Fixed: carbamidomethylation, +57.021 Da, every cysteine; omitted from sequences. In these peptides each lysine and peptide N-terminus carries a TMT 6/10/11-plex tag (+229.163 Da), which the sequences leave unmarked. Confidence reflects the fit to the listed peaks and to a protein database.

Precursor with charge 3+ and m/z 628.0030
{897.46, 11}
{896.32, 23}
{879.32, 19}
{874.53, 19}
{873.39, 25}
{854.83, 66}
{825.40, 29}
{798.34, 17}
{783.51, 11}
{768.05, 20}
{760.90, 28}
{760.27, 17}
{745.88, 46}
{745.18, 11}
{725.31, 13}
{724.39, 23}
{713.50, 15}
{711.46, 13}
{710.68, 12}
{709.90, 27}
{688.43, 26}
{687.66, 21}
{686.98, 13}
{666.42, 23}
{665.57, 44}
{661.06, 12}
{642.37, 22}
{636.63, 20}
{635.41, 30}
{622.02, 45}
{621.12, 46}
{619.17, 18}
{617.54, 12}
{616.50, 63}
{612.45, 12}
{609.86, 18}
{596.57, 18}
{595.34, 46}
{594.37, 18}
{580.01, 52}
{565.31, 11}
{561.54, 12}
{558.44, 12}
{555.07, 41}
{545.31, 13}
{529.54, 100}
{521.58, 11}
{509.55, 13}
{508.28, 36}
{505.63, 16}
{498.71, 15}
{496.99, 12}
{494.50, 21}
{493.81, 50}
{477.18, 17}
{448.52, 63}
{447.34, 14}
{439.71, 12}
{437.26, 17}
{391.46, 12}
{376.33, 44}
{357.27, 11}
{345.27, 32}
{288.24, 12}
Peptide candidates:
1. ADLLACLATESYGLR (confidence 99%)
Modified residues: only the fixed ones
Calculated monoisotopic mass: 1880.9869 Da
Cleavages seen: 11 of 14
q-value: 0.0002
Source protein: DNA double-strand break repair Rad50 ATPase (PAPYR_5885, A0ABQ8UKV2)
Neutral mass: 1880.987 Da
Order taken from the database: A1-L4
Identified fragments:
ion	m/z
y2	288.24
y3	345.27
y8++	448.52
b7++	493.81
y4	508.28
b8++	529.54
b9++	580.01
y5	595.34
y11++	621.12
b10-H2O++	635.41
b4	642.37
b5	713.50
y6	724.39
y6 M+1	725.31
y7	825.40
b14++	854.83
b6	873.39

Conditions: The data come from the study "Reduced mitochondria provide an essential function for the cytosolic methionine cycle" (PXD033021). Taxon: Paratrimastix pyriformis. Digestion was done with trypsin. The spectra come from Orbitrap Fusion, and fragmentation was by CID. Low-resolution MS/MS; allow 0.5 m/z on fragment masses.